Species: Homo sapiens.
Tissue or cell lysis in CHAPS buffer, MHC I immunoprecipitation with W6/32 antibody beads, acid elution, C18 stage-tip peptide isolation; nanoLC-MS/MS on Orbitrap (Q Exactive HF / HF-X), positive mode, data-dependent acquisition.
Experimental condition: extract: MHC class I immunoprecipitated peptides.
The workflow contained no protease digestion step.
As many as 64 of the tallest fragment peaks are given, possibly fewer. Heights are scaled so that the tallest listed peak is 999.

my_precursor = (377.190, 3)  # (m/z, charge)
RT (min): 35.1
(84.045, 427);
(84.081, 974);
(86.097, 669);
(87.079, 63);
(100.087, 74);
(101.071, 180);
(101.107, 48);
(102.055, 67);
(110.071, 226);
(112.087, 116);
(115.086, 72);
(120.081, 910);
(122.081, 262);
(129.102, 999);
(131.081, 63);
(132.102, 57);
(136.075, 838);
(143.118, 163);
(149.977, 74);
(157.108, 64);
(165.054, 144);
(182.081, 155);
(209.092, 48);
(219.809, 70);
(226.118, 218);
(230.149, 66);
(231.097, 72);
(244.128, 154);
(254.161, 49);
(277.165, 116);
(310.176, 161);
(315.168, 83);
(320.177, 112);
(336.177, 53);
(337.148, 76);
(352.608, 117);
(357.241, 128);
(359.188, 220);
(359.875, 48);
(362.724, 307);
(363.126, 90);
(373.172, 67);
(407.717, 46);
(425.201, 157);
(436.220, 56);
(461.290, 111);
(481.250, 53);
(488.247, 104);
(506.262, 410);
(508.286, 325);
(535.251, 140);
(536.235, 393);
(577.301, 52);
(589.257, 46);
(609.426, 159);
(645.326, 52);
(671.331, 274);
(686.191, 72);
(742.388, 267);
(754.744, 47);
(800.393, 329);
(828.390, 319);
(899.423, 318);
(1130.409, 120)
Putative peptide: KTEFAQDKY
Probability: 0.99
Lower-ranked matches: none close
Matched intensity: 42%
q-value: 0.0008
Peaks accounted for: 182.081 = y1 | 310.176 = y2 | 425.201 = y3 | 230.149 = b2 | 359.188 = b3 | 506.262 = b4 | 577.301 = b5 | 535.251 = y4-18 | 536.235 = y4-17 | 488.247 = b4-18 | 101.107 = a1 | 84.045 = imm E-18 | 84.081 = imm K-17 | 101.071 = imm Q | 102.055 = imm E | 120.081 = imm F | 136.075 = imm Y